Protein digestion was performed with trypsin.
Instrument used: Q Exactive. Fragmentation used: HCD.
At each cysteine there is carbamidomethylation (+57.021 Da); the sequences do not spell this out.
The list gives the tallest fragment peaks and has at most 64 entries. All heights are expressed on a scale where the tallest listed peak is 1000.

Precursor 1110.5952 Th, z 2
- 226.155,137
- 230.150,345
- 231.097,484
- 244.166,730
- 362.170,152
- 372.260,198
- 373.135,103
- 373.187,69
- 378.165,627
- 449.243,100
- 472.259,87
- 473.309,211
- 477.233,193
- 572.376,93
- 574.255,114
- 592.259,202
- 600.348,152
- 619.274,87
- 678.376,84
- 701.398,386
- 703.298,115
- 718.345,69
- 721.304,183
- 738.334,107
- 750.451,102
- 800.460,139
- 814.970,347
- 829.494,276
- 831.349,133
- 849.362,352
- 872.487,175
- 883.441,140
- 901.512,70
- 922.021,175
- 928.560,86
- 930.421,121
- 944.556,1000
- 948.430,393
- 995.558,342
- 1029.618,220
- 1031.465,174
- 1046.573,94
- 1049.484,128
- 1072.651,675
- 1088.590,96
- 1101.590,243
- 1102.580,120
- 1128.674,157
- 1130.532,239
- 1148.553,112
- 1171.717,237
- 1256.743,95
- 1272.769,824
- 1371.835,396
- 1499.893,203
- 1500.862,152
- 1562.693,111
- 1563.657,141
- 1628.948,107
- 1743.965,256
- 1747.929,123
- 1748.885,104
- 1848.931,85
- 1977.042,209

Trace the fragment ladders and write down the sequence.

Precursor at m/z 1110.5952 and 2+, hence neutral mass 2219.176 Da.

The y-ion series, read from the C-terminus, with a start of 19.018 (water plus a proton):
y2 244.166: +225.148 = a gap that fits K + P (order open)
y3 372.260: +128.094 = K
y4 473.309: +101.049 = T
y5 572.376: +99.067 = V
y 944.556: +372.180 = a gap (residues unknown)
y 1072.651: +128.095 = K
y 1171.717: +99.066 = V
y 1272.769: +101.052 = T
y 1371.835: +99.066 = V
y 1499.893: +128.058 = Q
y 1628.948: +129.055 = E
y 1743.965: +115.017 = D
Gap between the last y ion and the whole peptide (MH+): 476.22 = a gap (residues unknown)

b ladder, starting at 1.007 for a proton, read from the N-terminus:
b2 231.097: +230.090 = a gap that fits E + T, or M + V (order open)
b3 378.165: +147.068 = F
b4 477.233: +99.068 = V
b5 592.259: +115.026 = D
b6 721.304: +129.045 = E
b7 849.362: +128.058 = Q
b8 948.430: +99.068 = V
b9 1049.484: +101.054 = T
b10 1148.553: +99.069 = V
b 1848.931: +700.378 = a gap (residues unknown)
b 1977.042: +128.111 = K
What remains between the final b ion and the whole peptide (MH+, less water)? 225.13 = a gap that fits K + P, or P + Q (order open)

That gives [230.090 Da]FVDEQVTVK[372.180 Da]VTK[225.148 Da]; these steps do not settle the rest.

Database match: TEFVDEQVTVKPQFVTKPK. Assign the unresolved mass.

230.090: TE, 230.090 by calculation
372.180: PQF, 372.180 by calculation
225.148: PK, 225.148 by calculation
Whole peptide: calculated 2219.184 Da, measured 2219.176.

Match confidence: 99%
Peak identities: 244.166 y2 +PK, 372.260 y3 +K, 473.309 y4 +T, 572.376 y5 +V, 944.556 y8 +PQF, 1072.651 y9 +K, 1171.717 y10 +V, 1272.769 y11 +T, 1371.835 y12 +V, 1499.893 y13 +Q, 750.451 y13++, 1628.948 y14 +E, 814.970 y14++, 1743.965 y15 +D, 872.487 y15++, 922.021 y16++ +V, 995.558 y17++ +F, 231.097 b2 +TE, 378.165 b3 +F, 477.233 b4 +V, 592.259 b5 +D, 721.304 b6 +E, 849.362 b7 +Q, 948.430 b8 +V, 1049.484 b9 +T, 1148.553 b10 +V, 1848.931 b16, 1977.042 b17 +K, 226.155 y2-H2O, 829.494 y7-H2O, 574.255 b5-H2O, 703.298 b6-H2O, 831.349 b7-H2O, 930.421 b8-H2O, 1031.465 b9-H2O, 1130.532 b10-H2O, 449.243 a4, 1101.590 precursor-H2O++, 230.150 TK internal, 362.170 FVD internal, 373.135 DEQ internal, 373.187 PQF internal, 472.259 PQFV internal, 701.398 PQFVTK internal